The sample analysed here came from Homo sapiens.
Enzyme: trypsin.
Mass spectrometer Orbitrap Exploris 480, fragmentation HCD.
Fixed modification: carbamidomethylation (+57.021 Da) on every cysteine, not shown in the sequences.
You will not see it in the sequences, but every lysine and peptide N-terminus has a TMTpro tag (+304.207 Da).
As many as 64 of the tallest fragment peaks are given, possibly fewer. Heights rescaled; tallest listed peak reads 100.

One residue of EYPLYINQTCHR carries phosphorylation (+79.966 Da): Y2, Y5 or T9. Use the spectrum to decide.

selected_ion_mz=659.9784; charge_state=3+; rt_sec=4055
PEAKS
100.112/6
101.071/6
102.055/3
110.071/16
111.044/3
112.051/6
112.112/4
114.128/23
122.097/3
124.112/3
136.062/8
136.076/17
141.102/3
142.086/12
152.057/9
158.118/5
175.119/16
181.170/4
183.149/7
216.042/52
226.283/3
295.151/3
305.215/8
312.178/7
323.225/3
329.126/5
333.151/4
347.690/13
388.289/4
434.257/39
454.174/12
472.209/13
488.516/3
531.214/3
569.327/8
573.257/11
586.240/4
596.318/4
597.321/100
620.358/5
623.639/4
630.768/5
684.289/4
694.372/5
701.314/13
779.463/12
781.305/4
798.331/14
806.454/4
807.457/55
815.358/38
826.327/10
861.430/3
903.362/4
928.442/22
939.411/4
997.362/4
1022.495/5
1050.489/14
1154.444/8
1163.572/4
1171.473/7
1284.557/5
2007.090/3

Judged by b(2) at 597.321, b(4) at 807.457 and y(8) at 1171.473, the fit is to Y5 and not to Y2. The modification must be on Y5, not on T9, to fit y(6) at 815.358, y(7) at 928.442 and b(5) at 1050.489. The peptide is EYPLY(ph)INQTCHR, with the modification on Y5.

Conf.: secure
Marked peaks: 101.071 imm Q, 102.055 imm E, 110.071 imm H, 136.076 imm Y, 175.119 y(1), 216.042 imm Y(ph), 295.151 y(2)-NH3, 305.215 intact tag, 312.178 y(2), 434.257 b(1), 454.174 int PLY(ph), 472.209 y(3), 569.327 a(2), 573.257 y(4), 586.240 y(8)^2+, 597.321 b(2), 684.289 y(5)-NH3, 694.372 b(3), 701.314 y(5), 779.463 a(4), 798.331 y(6)-NH3, 807.457 b(4), 815.358 y(6), 928.442 y(7), 1022.495 a(5), 1050.489 b(5), 1154.444 y(8)-NH3, 1163.572 b(6), 1171.473 y(8), 1284.557 y(9)